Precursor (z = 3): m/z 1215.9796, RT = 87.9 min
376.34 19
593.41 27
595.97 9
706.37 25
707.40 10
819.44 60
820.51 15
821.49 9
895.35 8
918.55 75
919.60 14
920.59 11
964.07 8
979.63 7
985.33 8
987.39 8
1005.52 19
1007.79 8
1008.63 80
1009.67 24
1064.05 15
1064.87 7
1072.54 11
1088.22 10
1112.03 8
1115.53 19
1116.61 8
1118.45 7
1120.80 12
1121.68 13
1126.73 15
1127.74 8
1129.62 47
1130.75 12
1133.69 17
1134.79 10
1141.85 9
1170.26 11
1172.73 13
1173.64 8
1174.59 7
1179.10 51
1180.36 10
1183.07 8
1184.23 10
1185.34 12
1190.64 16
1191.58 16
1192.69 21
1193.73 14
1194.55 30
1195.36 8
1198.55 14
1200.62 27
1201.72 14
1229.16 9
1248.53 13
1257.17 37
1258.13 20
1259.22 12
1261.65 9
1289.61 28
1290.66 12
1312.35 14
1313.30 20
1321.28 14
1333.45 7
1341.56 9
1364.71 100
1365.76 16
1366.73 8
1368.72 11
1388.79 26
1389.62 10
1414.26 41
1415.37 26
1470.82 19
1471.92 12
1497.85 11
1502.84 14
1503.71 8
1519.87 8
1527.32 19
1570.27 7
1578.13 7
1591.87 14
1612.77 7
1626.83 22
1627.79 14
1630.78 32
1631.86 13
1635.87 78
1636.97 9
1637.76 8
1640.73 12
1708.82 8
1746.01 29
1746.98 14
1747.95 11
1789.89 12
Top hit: (tmt)-YAELLVSQGVVNQPEYEEEIS(fo)K(tmt)YDK(tmt) [highly likely]
Molecular formula: C156[13C]12H260N33[15N]3O53
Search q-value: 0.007
Protein: 2-oxoglutarate dehydrogenase complex component E1 (Ogdh, Q60597)
Precursor neutral mass: 3644.917 Da
Stretches of unproven order: Y1-A2, P14-E15, E19-I20, S21-Y23
Fragment ions: {"376.34": "y1", "593.41": "b3", "706.37": "b4", "707.40": "b4+i", "819.44": "b5", "820.51": "b5+i", "918.55": "b6", "919.60": "b6+i", "1005.52": "b7", "1008.63": "y12(2+)", "1072.54": "y13(2+)", "1126.73": "y5", "1127.74": "y5+i", "1129.62": "y14(2+)", "1133.69": "b8", "1134.79": "b8+i", "1170.26": "y15-H2O(2+)", "1179.10": "y15(2+)", "1190.64": "b9", "1257.17": "y17(2+)", "1321.28": "y18(2+)", "1364.71": "y19(2+)", "1368.72": "y7", "1388.79": "b11", "1389.62": "b11+i", "1414.26": "y20(2+)", "1470.82": "y21(2+)", "1497.85": "y8", "1502.84": "b12", "1503.71": "b12+i", "1527.32": "y22(2+)", "1578.13": "b23(2+)", "1591.87": "y23(2+)", "1612.77": "b13-H2O", "1626.83": "y9", "1627.79": "y9+i", "1630.78": "b13", "1631.86": "b13+i", "1635.87": "b24(2+)", "1789.89": "y10"}

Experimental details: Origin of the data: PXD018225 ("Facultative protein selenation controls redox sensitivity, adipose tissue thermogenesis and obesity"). Species sampled: Mus musculus. Tissue homogenized with TCEP and iodoacetamide or NEM alkylation, LysC/trypsin digestion, C18 SPE; nanoLC C18 180 min gradient, data-dependent MS/MS on Orbitrap (Fusion/Velos), some experiments with TMT SPS-MS3 quantitation. Enzyme used for proteolysis: trypsin. Mass spectrometer LTQ Orbitrap Velos, fragmentation CID. Expect fragment mass errors of up to 0.5 m/z.